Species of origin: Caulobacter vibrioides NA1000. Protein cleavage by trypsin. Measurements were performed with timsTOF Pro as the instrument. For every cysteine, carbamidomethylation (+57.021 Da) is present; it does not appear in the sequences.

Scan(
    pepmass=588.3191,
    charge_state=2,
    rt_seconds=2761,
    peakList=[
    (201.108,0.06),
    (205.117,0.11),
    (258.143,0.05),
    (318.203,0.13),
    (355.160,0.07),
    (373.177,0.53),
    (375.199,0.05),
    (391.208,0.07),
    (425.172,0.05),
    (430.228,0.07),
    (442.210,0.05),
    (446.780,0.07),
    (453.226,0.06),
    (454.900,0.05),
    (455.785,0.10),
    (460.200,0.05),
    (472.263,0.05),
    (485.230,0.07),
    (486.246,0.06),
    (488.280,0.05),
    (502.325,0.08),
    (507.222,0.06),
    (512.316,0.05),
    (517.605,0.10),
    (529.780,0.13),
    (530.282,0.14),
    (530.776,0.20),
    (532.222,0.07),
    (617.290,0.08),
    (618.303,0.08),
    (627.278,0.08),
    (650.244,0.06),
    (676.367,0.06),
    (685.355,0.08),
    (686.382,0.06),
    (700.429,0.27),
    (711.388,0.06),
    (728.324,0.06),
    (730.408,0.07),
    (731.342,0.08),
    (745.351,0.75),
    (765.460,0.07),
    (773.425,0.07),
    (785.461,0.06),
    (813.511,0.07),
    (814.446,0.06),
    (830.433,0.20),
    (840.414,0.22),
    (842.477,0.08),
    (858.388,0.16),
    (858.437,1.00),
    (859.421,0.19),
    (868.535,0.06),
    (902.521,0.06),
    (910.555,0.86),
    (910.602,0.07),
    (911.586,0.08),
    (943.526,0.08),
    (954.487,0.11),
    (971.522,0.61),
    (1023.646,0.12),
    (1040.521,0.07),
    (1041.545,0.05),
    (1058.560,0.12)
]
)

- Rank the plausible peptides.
  KDEPFQILSV
Conf.: near certain, 99%

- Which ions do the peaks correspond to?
  858.44 is b7, 745.35 is b6, 971.52 is b8, 373.18 is b3, 840.41 is b7-H2O, 530.28 is b9 2+ M+1, 318.20 is y3, 529.78 is b9 2+, 1058.56 is b9, 954.49 is b8-NH3, 205.12 is y2, 617.29 is b5, 943.53 is a8, 355.16 is b3-H2O, 785.46 is y7-H2O, 728.32 is b6-NH3

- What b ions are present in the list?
  b3, b5, b6, b7, b8 and b9.

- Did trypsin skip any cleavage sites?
  Yes, 1; the enzyme did not cut after K1.

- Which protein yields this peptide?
  Large ribosomal subunit assembly factor BipA (bipA, A0A0H3C6J8), residues 205 to 214.

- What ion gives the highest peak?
  m/z: 858.437 | Ion: b7 | Description: the first 7 residues (KDEPFQI), charge 1+